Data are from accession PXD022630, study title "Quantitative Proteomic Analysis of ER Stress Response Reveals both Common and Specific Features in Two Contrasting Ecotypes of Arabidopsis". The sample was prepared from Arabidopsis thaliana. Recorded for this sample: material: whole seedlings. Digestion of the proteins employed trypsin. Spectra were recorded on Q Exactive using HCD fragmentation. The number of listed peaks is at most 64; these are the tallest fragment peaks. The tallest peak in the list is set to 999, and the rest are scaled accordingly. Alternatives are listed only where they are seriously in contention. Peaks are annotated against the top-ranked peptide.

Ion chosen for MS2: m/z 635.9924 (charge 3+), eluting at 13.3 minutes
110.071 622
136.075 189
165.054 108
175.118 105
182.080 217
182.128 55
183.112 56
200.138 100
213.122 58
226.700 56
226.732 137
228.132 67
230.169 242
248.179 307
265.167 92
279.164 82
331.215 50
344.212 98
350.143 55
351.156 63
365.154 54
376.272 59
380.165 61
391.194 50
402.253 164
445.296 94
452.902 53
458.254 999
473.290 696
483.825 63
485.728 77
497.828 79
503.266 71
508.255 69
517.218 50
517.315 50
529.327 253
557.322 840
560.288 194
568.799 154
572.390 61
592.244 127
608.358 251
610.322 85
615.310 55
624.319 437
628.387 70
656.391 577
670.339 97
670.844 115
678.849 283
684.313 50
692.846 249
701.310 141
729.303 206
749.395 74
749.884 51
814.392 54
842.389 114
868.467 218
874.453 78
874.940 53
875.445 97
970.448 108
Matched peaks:
m/z 182.080: y1
m/z 344.212: b1
m/z 458.254: b2
m/z 557.322: b3
m/z 656.391: b4
m/z 868.467: b6
m/z 503.266: b7++
m/z 560.288: b8++
m/z 624.319: b9++
m/z 692.846: b10++
m/z 749.395: b11++
m/z 391.194: y3-H2O
m/z 615.310: b9-H2O++
m/z 529.327: a3
m/z 628.387: a4
m/z 200.138: int QV-CO
m/z 228.132: int QV
m/z 350.143: int PDH
m/z 380.165: int HNQ
m/z 517.218: int HNQH
m/z 592.244: int PDHNQ
m/z 729.303: int PDHNQH
m/z 110.071: imm(H)
m/z 136.075: imm(Y)
m/z 230.169: tag ion
m/z 749.884: b11++ iso1
Suggested sequence: (tmt)-NNVVPDHNQHIQVY
Estimated confidence: secure
Mods: a TMT 6/10/11-plex tag on the N-terminus | Formula: C81[13C]4H129N24[15N]O25 | Matched intensity: 59% | Cleavages seen: 11 of 13 | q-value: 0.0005 | Specificity: one end was not made by the enzyme